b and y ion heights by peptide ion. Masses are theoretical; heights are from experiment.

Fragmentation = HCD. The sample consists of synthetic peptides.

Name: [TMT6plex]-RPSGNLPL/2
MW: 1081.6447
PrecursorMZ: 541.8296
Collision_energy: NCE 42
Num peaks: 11
229.155 100 y2+
314.192 4 b4++
342.239 2 y3+
371.214 58 b5++
386.271 17 b1+
427.756 10 b6++
476.282 5 b7++
627.378 4 b4+
697.388 4 y7+
741.421 44 b5+
854.505 7 b6+

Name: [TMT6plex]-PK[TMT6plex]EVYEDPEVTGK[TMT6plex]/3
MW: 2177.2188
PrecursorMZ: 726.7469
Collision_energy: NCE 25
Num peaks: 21
407.265 3 b3++
430.258 9 y6++
433.297 6 y2+
456.800 5 b4++
487.771 2 y7++
534.345 13 y3+
538.331 4 b5++
602.853 7 b6++
633.413 6 y4+
660.366 100 b7++
708.892 3 b8++
762.456 2 y5+
773.414 11 b9++
822.948 12 b10++
859.509 48 y6+
873.472 5 b11++
974.536 4 y7+
1103.578 1 y8+
1204.698 1 b6+
1266.641 1 y9+
1319.725 5 b7+

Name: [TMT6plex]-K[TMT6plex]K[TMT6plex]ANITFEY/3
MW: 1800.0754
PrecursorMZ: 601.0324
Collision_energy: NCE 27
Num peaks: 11
182.081 26 y1+
294.218 3 b1++
311.124 5 y2+
458.192 5 y3+
472.847 3 b2++
508.365 3 b3++
565.387 21 b4++
621.929 37 b5++
672.453 100 b6++
745.987 61 b7++
810.508 87 b8++

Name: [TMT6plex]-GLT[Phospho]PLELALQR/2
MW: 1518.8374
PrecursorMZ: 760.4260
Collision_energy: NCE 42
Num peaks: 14
175.119 68 y1+
287.192 61 b1+
303.178 13 y2+
400.276 39 b2+
416.262 8 y3+
470.285 4 y8++
487.299 15 y4+
581.290 5 b3+
600.383 43 y5+
729.425 12 y6+
791.427 3 b5+
842.509 4 y7+
920.469 7 b6+
939.562 100 y8+

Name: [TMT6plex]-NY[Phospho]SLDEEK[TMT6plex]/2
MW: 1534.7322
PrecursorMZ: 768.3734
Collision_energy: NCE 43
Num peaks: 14
344.213 86 b1+
376.276 100 y1+
505.318 41 y2+
587.243 34 b2+
634.361 71 y3+
674.275 27 b3+
749.388 27 y4+
787.359 16 b4+
862.472 10 y5+
902.386 66 b5+
949.504 13 y6+
1031.428 18 b6+
1160.471 12 b7+
1192.534 5 y7+

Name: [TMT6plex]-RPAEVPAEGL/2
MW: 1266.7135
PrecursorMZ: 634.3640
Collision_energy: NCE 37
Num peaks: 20
132.102 43 y1+
189.123 46 y2+
318.166 9 y3+
386.271 32 b1+
389.203 4 y4+
391.740 43 b5++
440.266 97 b6++
475.785 76 b7++
486.256 43 y5+
540.306 100 b8++
554.361 5 b3+
568.817 40 b9++
585.324 4 y6+
683.404 70 b4+
782.472 45 b5+
879.525 2 b6+
882.457 1 y9+
950.562 17 b7+
1079.605 12 b8+
1136.626 6 b9+

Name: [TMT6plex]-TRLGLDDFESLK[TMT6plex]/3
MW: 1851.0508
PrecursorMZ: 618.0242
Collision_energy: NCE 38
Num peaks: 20
244.163 4 b2++
300.705 1 b3++
331.218 1 b1+
376.276 43 y1+
385.758 2 b5++
443.271 58 b6++
487.319 2 b2+
489.360 18 y2+
500.785 100 b7++
574.319 8 b8++
576.392 41 y3+
638.840 26 b9++
682.356 12 b10++
705.434 17 y4+
738.898 2 b11++
852.503 26 y5+
885.536 5 b6+
967.530 13 y6+
1000.562 9 b7+
1082.557 2 y7+

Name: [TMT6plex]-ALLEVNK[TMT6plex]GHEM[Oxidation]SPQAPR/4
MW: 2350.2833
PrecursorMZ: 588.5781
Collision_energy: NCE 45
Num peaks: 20
175.119 29 y1+
272.172 26 y2+
284.664 11 y5++
301.207 61 b1+
343.209 22 y3+
414.291 100 b2+
471.267 18 y4+
474.294 6 b9+++
517.308 14 b10+++
527.375 74 b3+
568.320 77 y5+
613.897 57 b7++
642.408 81 b8++
655.352 40 y6+
656.418 92 b4+
710.937 8 b9++
755.486 21 b5+
775.459 4 b10++
802.388 4 y7+
869.529 6 b6+

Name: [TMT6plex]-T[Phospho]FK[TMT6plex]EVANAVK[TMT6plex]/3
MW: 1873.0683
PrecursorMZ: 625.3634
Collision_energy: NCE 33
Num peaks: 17
376.276 76 y1+
411.184 59 b1+
458.259 37 b3++
475.344 52 y2+
522.780 72 b4++
546.381 37 y3+
572.314 100 b5++
607.833 70 b6++
658.919 28 y8++
660.424 56 y4+
664.854 31 b7++
700.373 31 b8++
731.461 56 y5+
732.453 99 y9++
749.907 14 b9++
830.530 20 y6+
959.572 8 y7+

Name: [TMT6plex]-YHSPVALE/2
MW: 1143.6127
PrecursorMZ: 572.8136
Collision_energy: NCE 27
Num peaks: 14
148.060 4 y1+
261.145 11 y2+
332.182 3 y3+
357.692 2 b4++
393.234 14 b1+
407.226 33 b5++
442.745 100 b6++
499.287 31 b7++
528.303 4 y5+
530.292 5 b2+
617.324 12 b3+
813.446 8 b5+
884.483 12 b6+
997.567 1 b7+